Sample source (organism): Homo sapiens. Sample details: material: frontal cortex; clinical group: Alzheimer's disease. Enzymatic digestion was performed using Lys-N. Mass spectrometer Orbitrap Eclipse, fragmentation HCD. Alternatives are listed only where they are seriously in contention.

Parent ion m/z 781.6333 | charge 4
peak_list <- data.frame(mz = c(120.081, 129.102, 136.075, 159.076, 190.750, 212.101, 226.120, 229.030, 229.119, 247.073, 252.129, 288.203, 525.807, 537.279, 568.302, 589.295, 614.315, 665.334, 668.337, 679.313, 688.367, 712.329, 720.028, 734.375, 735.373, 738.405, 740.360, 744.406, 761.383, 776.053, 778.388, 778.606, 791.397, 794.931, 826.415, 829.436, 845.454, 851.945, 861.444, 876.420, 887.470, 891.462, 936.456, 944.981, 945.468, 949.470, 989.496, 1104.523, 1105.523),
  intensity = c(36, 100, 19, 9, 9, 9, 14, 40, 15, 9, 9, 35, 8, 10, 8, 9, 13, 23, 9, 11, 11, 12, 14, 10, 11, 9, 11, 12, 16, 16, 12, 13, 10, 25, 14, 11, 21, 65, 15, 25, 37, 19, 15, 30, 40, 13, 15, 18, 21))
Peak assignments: 537.279 [y4], 665.334 [y5 +Q], 851.945 [y15²⁺], 568.302 [y15³⁺], 887.470 [y16²⁺ +A], 944.981 [y17²⁺ +D], 614.315 [b5], 761.383 [b6 +F], 989.496 [b8 +DI], 1104.523 [b9 +D], 120.081 [imm. F], 1105.523 [b9 isotope]
Likeliest peptide: KVQEEFDIDMDAPETERAAVAIQSQFR [0.90]
Chemical formula: C134H211N37O47S
Calculated monoisotopic mass: 3122.4979 Da
Explained intensity: 31%
Backbone bonds with an ion: 9 of 26
Taxon: Homo sapiens